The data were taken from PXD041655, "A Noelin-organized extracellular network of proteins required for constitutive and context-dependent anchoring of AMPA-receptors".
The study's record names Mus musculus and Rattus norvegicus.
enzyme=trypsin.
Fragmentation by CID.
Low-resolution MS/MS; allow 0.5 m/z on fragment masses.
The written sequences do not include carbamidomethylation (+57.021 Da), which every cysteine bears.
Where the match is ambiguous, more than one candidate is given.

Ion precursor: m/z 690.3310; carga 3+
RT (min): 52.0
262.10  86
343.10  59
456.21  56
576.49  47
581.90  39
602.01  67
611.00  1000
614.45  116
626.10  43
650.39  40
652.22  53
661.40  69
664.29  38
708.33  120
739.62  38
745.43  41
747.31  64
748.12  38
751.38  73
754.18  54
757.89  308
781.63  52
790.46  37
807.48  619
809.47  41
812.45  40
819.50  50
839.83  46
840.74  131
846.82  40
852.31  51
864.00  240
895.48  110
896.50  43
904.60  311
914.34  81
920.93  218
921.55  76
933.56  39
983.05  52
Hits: {"DLNIVVHVQHYENMDSR": 0.99}
Formula: C88H137N27O29S
Precursor error: -4.1 ppm
Bond coverage: 9 of 16
Taxon: Mus musculus
Identified fragments: 262.10 is y2, 343.10 is b3, 456.21 is b4, 614.45 is y15(3+), 708.33 is y11(2+), 751.38 is y6, 757.89 is y12(2+), 807.48 is y13(2+), 846.82 is b14(2+), 864.00 is y14(2+), 895.48 is b15-18(2+), 904.60 is b15(2+), 914.34 is y7, 920.93 is y15(2+)